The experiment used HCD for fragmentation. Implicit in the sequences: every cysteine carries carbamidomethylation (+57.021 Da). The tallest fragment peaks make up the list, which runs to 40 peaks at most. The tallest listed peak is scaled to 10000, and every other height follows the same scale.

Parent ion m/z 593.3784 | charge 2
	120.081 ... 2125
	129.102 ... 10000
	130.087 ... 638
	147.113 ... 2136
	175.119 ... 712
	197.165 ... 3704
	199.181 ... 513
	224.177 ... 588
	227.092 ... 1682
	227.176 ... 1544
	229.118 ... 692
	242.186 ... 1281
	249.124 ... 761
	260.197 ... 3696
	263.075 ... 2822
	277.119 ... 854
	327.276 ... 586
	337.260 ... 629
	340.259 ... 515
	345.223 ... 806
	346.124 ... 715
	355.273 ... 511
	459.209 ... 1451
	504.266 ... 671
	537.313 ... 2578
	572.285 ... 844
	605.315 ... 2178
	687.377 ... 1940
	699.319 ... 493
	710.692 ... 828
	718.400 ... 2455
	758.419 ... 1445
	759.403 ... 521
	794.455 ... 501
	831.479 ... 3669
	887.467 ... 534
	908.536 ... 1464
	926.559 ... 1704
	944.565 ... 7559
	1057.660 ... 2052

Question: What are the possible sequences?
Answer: KILLITEDLK [99%]

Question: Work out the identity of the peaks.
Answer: 147.113 -> y1, 260.197 -> y2, 504.266 -> y4, 605.315 -> y5, 718.400 -> y6, 831.479 -> y7, 944.565 -> y8, 1057.660 -> y9, 242.186 -> b2, 355.273 -> b3, 926.559 -> b8, 129.102 -> y1-H2O, 130.087 -> y1-NH3, 224.177 -> b2-H2O, 337.260 -> b3-H2O, 908.536 -> b8-H2O, 327.276 -> a3, 199.181 -> internal IL-CO, 227.176 -> internal IL, 229.118 -> internal DL, 340.259 -> internal ILL, 346.124 -> internal TED, 459.209 -> internal ITED

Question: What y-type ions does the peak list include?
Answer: y1, y2, y4, y5, y6, y7, y8 and y9.

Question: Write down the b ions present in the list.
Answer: b2, b3 and b8.

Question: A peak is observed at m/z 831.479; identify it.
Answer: The annotation at m/z 831.479 is y7, which stands for the last 7 residues (LITEDLK), charge 1+.

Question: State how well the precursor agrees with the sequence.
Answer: The expected m/z is 593.3763, making the error +3.6 ppm.